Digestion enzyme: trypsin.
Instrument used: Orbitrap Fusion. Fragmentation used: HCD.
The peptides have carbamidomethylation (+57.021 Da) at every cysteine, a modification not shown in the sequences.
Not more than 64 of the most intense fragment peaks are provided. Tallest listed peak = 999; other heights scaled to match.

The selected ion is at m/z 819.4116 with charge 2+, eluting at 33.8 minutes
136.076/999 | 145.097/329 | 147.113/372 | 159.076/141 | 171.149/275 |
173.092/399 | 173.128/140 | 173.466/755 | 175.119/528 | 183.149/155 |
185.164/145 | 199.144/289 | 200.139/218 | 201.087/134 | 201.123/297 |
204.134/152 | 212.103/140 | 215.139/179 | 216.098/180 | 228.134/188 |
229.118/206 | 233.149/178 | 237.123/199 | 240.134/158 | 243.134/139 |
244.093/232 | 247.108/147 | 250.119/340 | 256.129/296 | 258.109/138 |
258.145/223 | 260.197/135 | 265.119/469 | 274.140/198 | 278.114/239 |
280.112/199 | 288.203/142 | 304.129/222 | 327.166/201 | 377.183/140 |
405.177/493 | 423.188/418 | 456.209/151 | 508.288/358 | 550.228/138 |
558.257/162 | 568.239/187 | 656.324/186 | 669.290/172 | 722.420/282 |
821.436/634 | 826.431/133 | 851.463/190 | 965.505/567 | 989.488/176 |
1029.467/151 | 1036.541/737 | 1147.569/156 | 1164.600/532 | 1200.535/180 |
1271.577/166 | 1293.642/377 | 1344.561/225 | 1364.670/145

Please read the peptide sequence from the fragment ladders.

The precursor is at m/z 819.4116, its charge is 2+, and its neutral mass is 1636.809 Da.

For the y series, read from the C-terminus and start from water plus a proton (19.018):
y1 175.119: +156.101 = R
y2 288.203: +113.084 = L/I
y4 508.288: +220.085 = a gap that fits G + Y (order open)
y6 722.420: +214.132 = a gap that fits L/I + T (order open)
y7 851.463: +129.043 = E
y8 965.505: +114.042 = N
y9 1036.541: +71.036 = A
y10 1164.600: +128.059 = Q
y11 1293.642: +129.042 = E
y12 1364.670: +71.028 = A
Delta (MH+ - last y): 273.15 = a gap that this step does not resolve

Take a proton (1.007) as the start and read the b series from the N-terminus:
b2 173.092: +172.085 = a gap that fits A + T (order open)
b3 274.140: +101.048 = T

From these steps alone: [172.085]TAEQANE[214.132][220.085]LR. Read L as L or I.

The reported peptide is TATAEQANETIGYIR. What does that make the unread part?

TA accounts for the 172.085 gap (calc. 172.085).
TI accounts for the 214.132 gap (calc. 214.132).
GY accounts for the 220.085 gap (calc. 220.085).
The whole peptide comes to 1636.806 Da, against 1636.809 measured.

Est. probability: 0.99
Matched peaks: Imm-Y at 136.08, a2 at 145.10, b2 at 173.09, y1 at 175.12, b3-H2O at 256.13, b3 at 274.14, y2 at 288.20, b4-H2O at 327.17, b5-H2O at 456.21, y4 at 508.29, y6 at 722.42, y7 at 851.46, y8 at 965.51, y9 at 1036.54, y10-NH3 at 1147.57, y10 at 1164.60, y11 at 1293.64, y12 at 1364.67